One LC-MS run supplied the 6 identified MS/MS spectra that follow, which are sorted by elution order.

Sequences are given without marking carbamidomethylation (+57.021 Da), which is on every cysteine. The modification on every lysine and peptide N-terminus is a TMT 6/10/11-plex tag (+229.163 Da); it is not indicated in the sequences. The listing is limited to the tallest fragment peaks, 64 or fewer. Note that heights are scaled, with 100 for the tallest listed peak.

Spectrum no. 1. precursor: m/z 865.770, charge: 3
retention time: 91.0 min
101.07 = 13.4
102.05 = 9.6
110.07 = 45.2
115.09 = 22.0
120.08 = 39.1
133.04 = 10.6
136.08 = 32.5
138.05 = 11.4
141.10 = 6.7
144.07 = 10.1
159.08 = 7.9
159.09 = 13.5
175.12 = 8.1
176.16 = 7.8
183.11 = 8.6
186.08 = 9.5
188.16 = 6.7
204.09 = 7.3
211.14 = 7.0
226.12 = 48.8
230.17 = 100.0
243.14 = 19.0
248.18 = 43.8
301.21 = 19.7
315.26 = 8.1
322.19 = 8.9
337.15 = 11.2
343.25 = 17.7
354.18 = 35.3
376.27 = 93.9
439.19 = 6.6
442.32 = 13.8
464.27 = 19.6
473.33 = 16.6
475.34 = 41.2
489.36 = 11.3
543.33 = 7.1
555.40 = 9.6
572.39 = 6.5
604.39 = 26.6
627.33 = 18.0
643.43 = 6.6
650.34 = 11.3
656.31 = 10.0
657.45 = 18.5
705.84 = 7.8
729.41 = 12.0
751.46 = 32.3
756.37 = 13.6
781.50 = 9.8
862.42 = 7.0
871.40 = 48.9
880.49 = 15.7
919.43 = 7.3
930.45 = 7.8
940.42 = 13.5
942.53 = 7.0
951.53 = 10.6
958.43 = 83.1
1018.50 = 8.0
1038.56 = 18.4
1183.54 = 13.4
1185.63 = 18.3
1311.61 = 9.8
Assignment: AYYEDSPQQVFSAEFEVK
Estimated probability: 0.99
Modified residues: only the fixed ones
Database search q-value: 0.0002
Explained peaks:
101.07 = 13.4 = Imm-Q
102.05 = 9.6 = Imm-E
110.07 = 45.2 = none
115.09 = 22.0 = none
120.08 = 39.1 = Imm-F
133.04 = 10.6 = none
136.08 = 32.5 = Imm-Y
138.05 = 11.4 = none
141.10 = 6.7 = none
144.07 = 10.1 = none
159.08 = 7.9 = internal SA
159.09 = 13.5 = none
175.12 = 8.1 = none
176.16 = 7.8 = none
183.11 = 8.6 = none
186.08 = 9.5 = none
188.16 = 6.7 = none
204.09 = 7.3 = none
211.14 = 7.0 = none
226.12 = 48.8 = internal PQ
230.17 = 100.0 = whole tag
243.14 = 19.0 = none
248.18 = 43.8 = none
301.21 = 19.7 = b1+
315.26 = 8.1 = none
322.19 = 8.9 = none
337.15 = 11.2 = none
343.25 = 17.7 = none
354.18 = 35.3 = internal PQQ
376.27 = 93.9 = y1+
439.19 = 6.6 = none
442.32 = 13.8 = none
464.27 = 19.6 = b2+
473.33 = 16.6 = none
475.34 = 41.2 = y2+
489.36 = 11.3 = none
543.33 = 7.1 = none
555.40 = 9.6 = none
572.39 = 6.5 = none
604.39 = 26.6 = y3+
627.33 = 18.0 = b3+
643.43 = 6.6 = none
650.34 = 11.3 = none
656.31 = 10.0 = none
657.45 = 18.5 = none
705.84 = 7.8 = none
729.41 = 12.0 = none
751.46 = 32.3 = y4+
756.37 = 13.6 = b4+
781.50 = 9.8 = none
862.42 = 7.0 = none
871.40 = 48.9 = b5+
880.49 = 15.7 = y5+
919.43 = 7.3 = none
930.45 = 7.8 = none
940.42 = 13.5 = b6-H2O+
942.53 = 7.0 = none
951.53 = 10.6 = y6+
958.43 = 83.1 = b6+
1018.50 = 8.0 = none
1038.56 = 18.4 = y7+
1183.54 = 13.4 = b8+
1185.63 = 18.3 = y8+
1311.61 = 9.8 = b9+

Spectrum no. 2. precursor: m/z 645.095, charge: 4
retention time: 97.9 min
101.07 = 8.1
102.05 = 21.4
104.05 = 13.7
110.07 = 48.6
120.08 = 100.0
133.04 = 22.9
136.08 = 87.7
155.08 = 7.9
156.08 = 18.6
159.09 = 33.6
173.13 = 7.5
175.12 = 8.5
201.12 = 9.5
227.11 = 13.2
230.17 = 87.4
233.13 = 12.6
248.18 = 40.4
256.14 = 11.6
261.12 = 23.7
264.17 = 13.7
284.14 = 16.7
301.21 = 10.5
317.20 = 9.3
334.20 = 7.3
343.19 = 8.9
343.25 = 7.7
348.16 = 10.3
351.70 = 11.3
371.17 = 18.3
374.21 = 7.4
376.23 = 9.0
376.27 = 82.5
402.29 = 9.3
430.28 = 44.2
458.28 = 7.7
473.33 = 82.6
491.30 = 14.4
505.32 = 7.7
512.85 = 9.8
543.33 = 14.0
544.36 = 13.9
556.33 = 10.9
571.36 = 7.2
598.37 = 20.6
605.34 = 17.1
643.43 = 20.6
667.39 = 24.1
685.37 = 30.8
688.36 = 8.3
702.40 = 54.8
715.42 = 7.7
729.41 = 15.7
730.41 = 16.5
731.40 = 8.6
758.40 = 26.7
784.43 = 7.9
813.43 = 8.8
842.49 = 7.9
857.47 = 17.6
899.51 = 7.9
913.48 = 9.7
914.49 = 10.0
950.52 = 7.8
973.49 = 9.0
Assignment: SIPACVPWSPYLFQPNDK
Estimated probability: 0.99
Modified residues: only the fixed ones
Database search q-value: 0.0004
Explained peaks:
101.07 = 8.1 = Imm-Q
102.05 = 21.4 = none
104.05 = 13.7 = none
110.07 = 48.6 = none
120.08 = 100.0 = Imm-F
133.04 = 22.9 = Imm-C(cam)
136.08 = 87.7 = Imm-Y
155.08 = 7.9 = none
156.08 = 18.6 = none
159.09 = 33.6 = Imm-W
173.13 = 7.5 = none
175.12 = 8.5 = none
201.12 = 9.5 = none
227.11 = 13.2 = none
230.17 = 87.4 = whole tag
233.13 = 12.6 = internal PY-CO
248.18 = 40.4 = none
256.14 = 11.6 = internal PW-CO
261.12 = 23.7 = internal PY
264.17 = 13.7 = none
284.14 = 16.7 = internal PW
301.21 = 10.5 = none
317.20 = 9.3 = b1+
334.20 = 7.3 = none
343.19 = 8.9 = y4-NH3++
343.25 = 7.7 = none
348.16 = 10.3 = internal SPY
351.70 = 11.3 = y4++
371.17 = 18.3 = internal PWS
374.21 = 7.4 = internal PYL
376.23 = 9.0 = none
376.27 = 82.5 = y1+
402.29 = 9.3 = a2+
430.28 = 44.2 = b2+
458.28 = 7.7 = none
473.33 = 82.6 = none
491.30 = 14.4 = y2+
505.32 = 7.7 = none
512.85 = 9.8 = none
543.33 = 14.0 = none
544.36 = 13.9 = none
556.33 = 10.9 = none
571.36 = 7.2 = none
598.37 = 20.6 = b4+
605.34 = 17.1 = y3+
643.43 = 20.6 = none
667.39 = 24.1 = none
685.37 = 30.8 = y4-NH3+
688.36 = 8.3 = none
702.40 = 54.8 = y4+
715.42 = 7.7 = none
729.41 = 15.7 = none
730.41 = 16.5 = a5+
731.40 = 8.6 = none
758.40 = 26.7 = b5+
784.43 = 7.9 = none
813.43 = 8.8 = y5-NH3+
842.49 = 7.9 = none
857.47 = 17.6 = b6+
899.51 = 7.9 = none
913.48 = 9.7 = none
914.49 = 10.0 = none
950.52 = 7.8 = none
973.49 = 9.0 = none

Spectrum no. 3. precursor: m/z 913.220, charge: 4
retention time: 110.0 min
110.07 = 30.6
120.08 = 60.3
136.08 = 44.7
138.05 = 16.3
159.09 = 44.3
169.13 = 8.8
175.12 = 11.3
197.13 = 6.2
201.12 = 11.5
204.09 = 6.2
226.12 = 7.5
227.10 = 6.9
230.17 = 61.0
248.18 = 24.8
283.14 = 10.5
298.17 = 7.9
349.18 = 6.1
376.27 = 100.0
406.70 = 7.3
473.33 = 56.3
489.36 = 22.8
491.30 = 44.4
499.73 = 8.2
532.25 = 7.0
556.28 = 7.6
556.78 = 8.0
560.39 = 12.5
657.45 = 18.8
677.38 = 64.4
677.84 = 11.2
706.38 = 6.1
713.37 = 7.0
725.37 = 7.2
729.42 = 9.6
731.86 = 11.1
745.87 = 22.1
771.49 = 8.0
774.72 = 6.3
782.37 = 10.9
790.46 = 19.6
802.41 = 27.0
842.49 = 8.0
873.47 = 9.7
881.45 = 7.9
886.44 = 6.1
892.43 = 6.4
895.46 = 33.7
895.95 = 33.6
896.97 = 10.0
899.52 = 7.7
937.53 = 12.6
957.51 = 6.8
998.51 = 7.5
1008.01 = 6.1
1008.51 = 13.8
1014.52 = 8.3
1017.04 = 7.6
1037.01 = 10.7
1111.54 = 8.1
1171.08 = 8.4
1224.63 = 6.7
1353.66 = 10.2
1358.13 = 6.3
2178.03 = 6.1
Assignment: DGWHSWLIEHLWPQGPSTVDAAFLWDK
Estimated probability: 0.99
Modified residues: only the fixed ones
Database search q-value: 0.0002
Explained peaks:
110.07 = 30.6 = Imm-H
120.08 = 60.3 = Imm-F
136.08 = 44.7 = none
138.05 = 16.3 = none
159.09 = 44.3 = Imm-W
169.13 = 8.8 = none
175.12 = 11.3 = none
197.13 = 6.2 = none
201.12 = 11.5 = internal TV
204.09 = 6.2 = none
226.12 = 7.5 = internal PQ
227.10 = 6.9 = none
230.17 = 61.0 = whole tag
248.18 = 24.8 = none
283.14 = 10.5 = internal PQG
298.17 = 7.9 = none
349.18 = 6.1 = none
376.27 = 100.0 = y1+
406.70 = 7.3 = b5++
473.33 = 56.3 = none
489.36 = 22.8 = none
491.30 = 44.4 = y2+
499.73 = 8.2 = b6++
532.25 = 7.0 = none
556.28 = 7.6 = b7++
556.78 = 8.0 = b7++ iso1
560.39 = 12.5 = none
657.45 = 18.8 = none
677.38 = 64.4 = y3+
677.84 = 11.2 = none
706.38 = 6.1 = none
713.37 = 7.0 = none
725.37 = 7.2 = b4+
729.42 = 9.6 = none
731.86 = 11.1 = none
745.87 = 22.1 = b10++
771.49 = 8.0 = none
774.72 = 6.3 = none
782.37 = 10.9 = none
790.46 = 19.6 = y4+
802.41 = 27.0 = b11++
842.49 = 8.0 = none
873.47 = 9.7 = y14-H2O++
881.45 = 7.9 = b21+++
886.44 = 6.1 = b12-H2O++
892.43 = 6.4 = none
895.46 = 33.7 = b12++
895.95 = 33.6 = none
896.97 = 10.0 = none
899.52 = 7.7 = none
937.53 = 12.6 = y5+
957.51 = 6.8 = none
998.51 = 7.5 = none
1008.01 = 6.1 = b14++
1008.51 = 13.8 = b14++ iso1
1014.52 = 8.3 = none
1017.04 = 7.6 = none
1037.01 = 10.7 = none
1111.54 = 8.1 = b7+
1171.08 = 8.4 = none
1224.63 = 6.7 = b8+
1353.66 = 10.2 = b9+
1358.13 = 6.3 = none
2178.03 = 6.1 = none

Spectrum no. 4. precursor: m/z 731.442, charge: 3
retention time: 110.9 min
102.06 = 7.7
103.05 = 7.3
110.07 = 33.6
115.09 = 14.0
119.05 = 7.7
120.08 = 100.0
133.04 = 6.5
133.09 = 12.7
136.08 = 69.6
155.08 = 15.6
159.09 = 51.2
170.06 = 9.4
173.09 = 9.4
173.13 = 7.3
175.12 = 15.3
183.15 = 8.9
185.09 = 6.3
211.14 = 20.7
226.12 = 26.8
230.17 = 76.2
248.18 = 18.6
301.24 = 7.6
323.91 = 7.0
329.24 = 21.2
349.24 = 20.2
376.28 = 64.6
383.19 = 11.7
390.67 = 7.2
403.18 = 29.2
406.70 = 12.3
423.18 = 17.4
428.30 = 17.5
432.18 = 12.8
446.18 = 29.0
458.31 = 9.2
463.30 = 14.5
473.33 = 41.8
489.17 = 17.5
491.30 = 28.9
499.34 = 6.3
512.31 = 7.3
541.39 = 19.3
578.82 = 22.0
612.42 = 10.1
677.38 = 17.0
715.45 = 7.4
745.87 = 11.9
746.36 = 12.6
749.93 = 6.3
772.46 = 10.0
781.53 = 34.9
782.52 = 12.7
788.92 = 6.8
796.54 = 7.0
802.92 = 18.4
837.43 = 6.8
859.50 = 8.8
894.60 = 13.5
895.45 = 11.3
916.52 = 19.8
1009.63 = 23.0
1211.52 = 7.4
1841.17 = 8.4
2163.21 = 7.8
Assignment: VVLSSGSGPGLDLPLILGLR
Estimated probability: 0.99
Modified residues: only the fixed ones
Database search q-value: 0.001
Explained peaks:
102.06 = 7.7 = none
103.05 = 7.3 = none
110.07 = 33.6 = none
115.09 = 14.0 = none
119.05 = 7.7 = none
120.08 = 100.0 = none
133.04 = 6.5 = none
133.09 = 12.7 = none
136.08 = 69.6 = none
155.08 = 15.6 = none
159.09 = 51.2 = none
170.06 = 9.4 = none
173.09 = 9.4 = none
173.13 = 7.3 = none
175.12 = 15.3 = y1+
183.15 = 8.9 = none
185.09 = 6.3 = none
211.14 = 20.7 = none
226.12 = 26.8 = none
230.17 = 76.2 = whole tag
248.18 = 18.6 = none
301.24 = 7.6 = a1+
323.91 = 7.0 = none
329.24 = 21.2 = b1+
349.24 = 20.2 = none
376.28 = 64.6 = none
383.19 = 11.7 = none
390.67 = 7.2 = none
403.18 = 29.2 = none
406.70 = 12.3 = none
423.18 = 17.4 = none
428.30 = 17.5 = b2+
432.18 = 12.8 = none
446.18 = 29.0 = none
458.31 = 9.2 = y4+
463.30 = 14.5 = none
473.33 = 41.8 = none
489.17 = 17.5 = none
491.30 = 28.9 = none
499.34 = 6.3 = none
512.31 = 7.3 = none
541.39 = 19.3 = b3+
578.82 = 22.0 = none
612.42 = 10.1 = none
677.38 = 17.0 = none
715.45 = 7.4 = b5+
745.87 = 11.9 = none
746.36 = 12.6 = none
749.93 = 6.3 = none
772.46 = 10.0 = b6+
781.53 = 34.9 = y7+
782.52 = 12.7 = none
788.92 = 6.8 = none
796.54 = 7.0 = none
802.92 = 18.4 = none
837.43 = 6.8 = none
859.50 = 8.8 = b7+
894.60 = 13.5 = y8+
895.45 = 11.3 = none
916.52 = 19.8 = b8+
1009.63 = 23.0 = y9+
1211.52 = 7.4 = none
1841.17 = 8.4 = none
2163.21 = 7.8 = none

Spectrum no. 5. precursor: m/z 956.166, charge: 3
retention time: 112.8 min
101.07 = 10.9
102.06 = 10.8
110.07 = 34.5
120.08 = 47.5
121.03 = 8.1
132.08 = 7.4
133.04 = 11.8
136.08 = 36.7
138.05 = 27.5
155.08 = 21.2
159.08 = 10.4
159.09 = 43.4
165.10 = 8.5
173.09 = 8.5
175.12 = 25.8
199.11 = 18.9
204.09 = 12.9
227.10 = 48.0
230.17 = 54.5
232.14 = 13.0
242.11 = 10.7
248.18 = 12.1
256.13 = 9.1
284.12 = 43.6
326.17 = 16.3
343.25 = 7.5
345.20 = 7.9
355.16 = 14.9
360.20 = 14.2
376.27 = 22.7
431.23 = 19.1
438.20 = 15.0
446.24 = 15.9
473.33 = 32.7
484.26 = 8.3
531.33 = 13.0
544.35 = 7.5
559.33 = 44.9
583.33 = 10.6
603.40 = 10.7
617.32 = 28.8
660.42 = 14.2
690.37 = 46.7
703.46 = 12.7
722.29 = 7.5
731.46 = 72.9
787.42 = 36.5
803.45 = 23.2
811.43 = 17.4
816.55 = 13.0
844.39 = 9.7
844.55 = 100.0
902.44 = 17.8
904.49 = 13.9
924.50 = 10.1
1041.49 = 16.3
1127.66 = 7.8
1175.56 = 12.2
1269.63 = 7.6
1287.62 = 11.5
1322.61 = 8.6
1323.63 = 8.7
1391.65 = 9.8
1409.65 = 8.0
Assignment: LFLGALPGEATSASFCLDGLWAQGR
Estimated probability: 0.99
Modified residues: only the fixed ones
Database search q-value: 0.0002
Explained peaks:
101.07 = 10.9 = Imm-Q
102.06 = 10.8 = Imm-E
110.07 = 34.5 = none
120.08 = 47.5 = Imm-F
121.03 = 8.1 = none
132.08 = 7.4 = none
133.04 = 11.8 = Imm-C(cam)
136.08 = 36.7 = none
138.05 = 27.5 = none
155.08 = 21.2 = none
159.08 = 10.4 = none
159.09 = 43.4 = Imm-W
165.10 = 8.5 = none
173.09 = 8.5 = none
175.12 = 25.8 = y1+
199.11 = 18.9 = none
204.09 = 12.9 = none
227.10 = 48.0 = none
230.17 = 54.5 = whole tag
232.14 = 13.0 = y2+
242.11 = 10.7 = none
248.18 = 12.1 = none
256.13 = 9.1 = none
284.12 = 43.6 = internal PGE
326.17 = 16.3 = none
343.25 = 7.5 = b1+
345.20 = 7.9 = none
355.16 = 14.9 = none
360.20 = 14.2 = y3+
376.27 = 22.7 = none
431.23 = 19.1 = y4+
438.20 = 15.0 = none
446.24 = 15.9 = none
473.33 = 32.7 = none
484.26 = 8.3 = none
531.33 = 13.0 = none
544.35 = 7.5 = none
559.33 = 44.9 = none
583.33 = 10.6 = none
603.40 = 10.7 = b3+
617.32 = 28.8 = y5+
660.42 = 14.2 = b4+
690.37 = 46.7 = none
703.46 = 12.7 = a5+
722.29 = 7.5 = none
731.46 = 72.9 = b5+
787.42 = 36.5 = y7+
803.45 = 23.2 = none
811.43 = 17.4 = none
816.55 = 13.0 = a6+
844.39 = 9.7 = none
844.55 = 100.0 = b6+
902.44 = 17.8 = y8+
904.49 = 13.9 = none
924.50 = 10.1 = none
1041.49 = 16.3 = none
1127.66 = 7.8 = b9+
1175.56 = 12.2 = y10+
1269.63 = 7.6 = none
1287.62 = 11.5 = none
1322.61 = 8.6 = y11+
1323.63 = 8.7 = y11+ iso1
1391.65 = 9.8 = y12-H2O+
1409.65 = 8.0 = y12+

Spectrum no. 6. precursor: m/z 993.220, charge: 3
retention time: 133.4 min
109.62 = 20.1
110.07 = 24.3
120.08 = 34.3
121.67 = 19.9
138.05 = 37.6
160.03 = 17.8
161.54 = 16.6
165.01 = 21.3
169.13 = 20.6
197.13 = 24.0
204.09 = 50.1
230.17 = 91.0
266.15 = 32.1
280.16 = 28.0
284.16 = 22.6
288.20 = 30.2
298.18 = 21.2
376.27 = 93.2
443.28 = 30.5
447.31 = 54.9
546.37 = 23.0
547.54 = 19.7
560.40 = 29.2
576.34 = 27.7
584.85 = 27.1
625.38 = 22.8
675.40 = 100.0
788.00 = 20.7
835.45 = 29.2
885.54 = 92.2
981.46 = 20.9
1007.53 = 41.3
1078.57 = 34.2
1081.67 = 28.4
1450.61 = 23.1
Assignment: AQFVPLPVSVSVEFAVAATDCIAK
Estimated probability: 0.90
Modified residues: only the fixed ones
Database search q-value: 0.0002
Explained peaks:
109.62 = 20.1 = none
110.07 = 24.3 = none
120.08 = 34.3 = Imm-F
121.67 = 19.9 = none
138.05 = 37.6 = none
160.03 = 17.8 = none
161.54 = 16.6 = none
165.01 = 21.3 = none
169.13 = 20.6 = internal VP-CO
197.13 = 24.0 = internal VP
204.09 = 50.1 = none
230.17 = 91.0 = whole tag
266.15 = 32.1 = internal PVS-H2O
280.16 = 28.0 = none
284.16 = 22.6 = internal PVS
288.20 = 30.2 = none
298.18 = 21.2 = none
376.27 = 93.2 = y1+
443.28 = 30.5 = none
447.31 = 54.9 = y2+
546.37 = 23.0 = none
547.54 = 19.7 = none
560.40 = 29.2 = y3+
576.34 = 27.7 = b3+
584.85 = 27.1 = none
625.38 = 22.8 = none
675.40 = 100.0 = b4+
788.00 = 20.7 = none
835.45 = 29.2 = y5+
885.54 = 92.2 = b6+
981.46 = 20.9 = none
1007.53 = 41.3 = y7+
1078.57 = 34.2 = y8+
1081.67 = 28.4 = b8+
1450.61 = 23.1 = none

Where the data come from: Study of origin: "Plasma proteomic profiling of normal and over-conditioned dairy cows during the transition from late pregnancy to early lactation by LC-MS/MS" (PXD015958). Sample organism: Bos taurus. The study asks how the plasma proteome of dairy cows changes during the transition from late pregnancy to early lactation, and whether it differs between over-conditioned (high body condition score) and normal cows. Plasma from 5 cows per group at days -49, +7 and +21 relative to calving was measured by TMT 10plex quantitative proteomics, with a pooled internal standard in each plex. Sample conditions: strain: Holstein; material: blood plasma. The peptides result from digestion with trypsin. Spectrometer: Q Exactive Plus.